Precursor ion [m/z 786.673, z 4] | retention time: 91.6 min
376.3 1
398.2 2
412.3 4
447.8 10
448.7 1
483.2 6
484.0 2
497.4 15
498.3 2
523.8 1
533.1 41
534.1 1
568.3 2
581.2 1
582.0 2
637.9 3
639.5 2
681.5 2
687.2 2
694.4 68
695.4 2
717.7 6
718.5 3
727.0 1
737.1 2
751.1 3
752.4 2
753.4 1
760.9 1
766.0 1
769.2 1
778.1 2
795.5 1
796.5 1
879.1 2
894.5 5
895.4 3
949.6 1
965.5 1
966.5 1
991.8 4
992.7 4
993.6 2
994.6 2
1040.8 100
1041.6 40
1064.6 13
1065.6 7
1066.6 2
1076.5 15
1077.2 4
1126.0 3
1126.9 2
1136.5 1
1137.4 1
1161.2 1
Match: VRPGSALAAAVAPPEPAEPVRDVSWDEK[TMT6plex] [99%]
Mods: a TMT 6/10/11-plex tag on K28; Monoisotopic mass: 3142.6614 Da; Bonds covered: 4 of 27; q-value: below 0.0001; Source protein: G protein-regulated inducer of neurite outgrowth 1 (GPRIN1, Q7Z2K8); Species: Homo sapiens; Stretches of unproven order: V1-A6, L7-A9, V11-A12, P13-K28
Matched peaks:
m/z 1040.8: y16²⁺
m/z 694.4: b15²⁺ or y16³⁺
m/z 533.1: b12²⁺
m/z 1076.5: b22²⁺ or y17²⁺
m/z 497.4: b5 or b11²⁺
m/z 1064.6: b12
m/z 447.8: b10²⁺
m/z 1065.6: b12+i
m/z 894.5: b10
m/z 412.3: b9²⁺
m/z 895.4: b10+i
m/z 568.3: b6

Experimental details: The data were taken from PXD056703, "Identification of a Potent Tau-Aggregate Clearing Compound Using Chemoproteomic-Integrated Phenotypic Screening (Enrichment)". Organism: Homo sapiens. Recorded for this sample: strain: SH-SY5Y; material: cell lysate; extract: streptavidin enrichment of probe-labelled proteins. Enzymatic digestion was performed using trypsin. MS/MS on Orbitrap Fusion Lumos, fragmentation by CID. Expect fragment mass errors of up to 0.5 m/z.